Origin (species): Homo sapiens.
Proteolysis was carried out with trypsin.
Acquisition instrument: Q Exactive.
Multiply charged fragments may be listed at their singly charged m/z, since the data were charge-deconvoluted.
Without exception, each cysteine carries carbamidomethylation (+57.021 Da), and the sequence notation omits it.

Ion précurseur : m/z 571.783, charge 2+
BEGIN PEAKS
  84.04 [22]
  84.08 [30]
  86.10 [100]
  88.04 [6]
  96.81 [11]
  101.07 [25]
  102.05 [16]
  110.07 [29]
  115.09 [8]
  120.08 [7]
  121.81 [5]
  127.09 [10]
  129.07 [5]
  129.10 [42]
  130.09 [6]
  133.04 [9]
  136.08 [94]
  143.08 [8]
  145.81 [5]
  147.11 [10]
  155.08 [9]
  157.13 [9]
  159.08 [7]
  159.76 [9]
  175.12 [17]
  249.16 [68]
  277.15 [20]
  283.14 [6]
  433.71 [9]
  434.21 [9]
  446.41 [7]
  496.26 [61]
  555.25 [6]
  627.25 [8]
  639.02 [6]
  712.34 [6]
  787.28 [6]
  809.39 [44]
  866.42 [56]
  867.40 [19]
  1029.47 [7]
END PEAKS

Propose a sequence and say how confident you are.
LYGPSEPHSR
Probability: 99%
Alternatives: none

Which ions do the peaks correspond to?
84.04 imm E-H2O, 86.10 imm L/I, 102.05 imm E, 110.07 imm H, 127.09 internal GP-CO, 136.08 imm Y, 155.08 internal GP, 175.12 y1+, 249.16 a2+, 277.15 b2+, 433.71 y8++, 434.21 y8++ M+1, 496.26 y4+, 712.34 y6+, 809.39 y7+, 866.42 y8+, 1029.47 y9+